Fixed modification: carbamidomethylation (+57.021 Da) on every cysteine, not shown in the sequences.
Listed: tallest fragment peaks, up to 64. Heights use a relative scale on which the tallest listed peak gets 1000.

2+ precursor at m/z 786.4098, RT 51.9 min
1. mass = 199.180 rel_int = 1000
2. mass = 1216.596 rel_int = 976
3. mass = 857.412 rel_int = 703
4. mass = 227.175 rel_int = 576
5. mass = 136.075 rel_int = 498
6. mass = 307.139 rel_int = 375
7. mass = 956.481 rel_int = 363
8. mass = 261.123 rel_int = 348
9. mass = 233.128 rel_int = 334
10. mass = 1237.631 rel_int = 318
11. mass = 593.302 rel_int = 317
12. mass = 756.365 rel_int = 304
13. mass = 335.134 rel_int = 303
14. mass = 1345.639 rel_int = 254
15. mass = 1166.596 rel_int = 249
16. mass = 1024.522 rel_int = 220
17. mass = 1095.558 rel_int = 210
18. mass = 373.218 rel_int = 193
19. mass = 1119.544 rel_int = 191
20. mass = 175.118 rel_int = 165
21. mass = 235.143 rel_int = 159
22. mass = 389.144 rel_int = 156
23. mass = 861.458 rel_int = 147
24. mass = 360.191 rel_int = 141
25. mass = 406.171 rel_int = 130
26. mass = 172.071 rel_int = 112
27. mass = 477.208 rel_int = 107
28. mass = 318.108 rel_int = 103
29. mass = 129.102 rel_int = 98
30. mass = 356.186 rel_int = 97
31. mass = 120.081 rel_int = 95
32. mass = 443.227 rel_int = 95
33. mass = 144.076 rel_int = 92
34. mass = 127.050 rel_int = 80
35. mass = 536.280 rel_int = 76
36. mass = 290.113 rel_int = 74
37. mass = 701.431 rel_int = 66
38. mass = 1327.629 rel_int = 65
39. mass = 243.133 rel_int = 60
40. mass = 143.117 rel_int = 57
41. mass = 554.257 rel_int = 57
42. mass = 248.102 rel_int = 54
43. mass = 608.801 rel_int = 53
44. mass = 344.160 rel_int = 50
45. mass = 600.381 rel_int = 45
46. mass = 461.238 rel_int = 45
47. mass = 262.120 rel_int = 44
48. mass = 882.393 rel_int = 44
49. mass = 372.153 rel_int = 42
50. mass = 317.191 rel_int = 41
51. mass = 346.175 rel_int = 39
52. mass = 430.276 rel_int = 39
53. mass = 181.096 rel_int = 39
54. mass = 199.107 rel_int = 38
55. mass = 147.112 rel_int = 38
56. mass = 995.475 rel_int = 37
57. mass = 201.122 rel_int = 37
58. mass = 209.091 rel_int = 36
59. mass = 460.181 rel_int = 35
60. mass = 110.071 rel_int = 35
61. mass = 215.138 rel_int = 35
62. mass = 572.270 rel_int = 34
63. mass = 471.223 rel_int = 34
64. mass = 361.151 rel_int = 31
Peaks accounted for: 175.118 y1, 373.218 y3, 536.280 y4, 593.302 y5, 756.365 y6, 857.412 y7, 956.481 y8, 1119.544 y9, 1216.596 y10, 608.801 y10(2+), 1345.639 y11, 227.175 b2, 1327.629 y11-18, 199.180 a2, 181.096 internal PT-18, 199.107 internal PT, 201.122 internal VT, 215.138 internal IE-28, 233.128 internal PY-28, 243.133 internal IE, 261.123 internal PY, 360.191 internal PYV, 461.238 internal PYVT, 136.075 imm(Y)
Leading candidate: LIEPYVTYGYPTR - firm
Mods: none | Chemical formula: C75H110N16O21 | Theoretical neutral mass: 1570.8031 Da | Precursor error: +1.2 ppm | Measured neutral mass: 1570.805 Da | Stretches of unproven order: P11-T12

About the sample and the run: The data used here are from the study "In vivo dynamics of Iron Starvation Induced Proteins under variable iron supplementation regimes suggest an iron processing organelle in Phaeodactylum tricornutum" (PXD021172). Organism of origin: Phaeodactylum tricornutum. Conditions of this sample: material: cells. The digest was prepared with trypsin. The data come from Q Exactive Plus.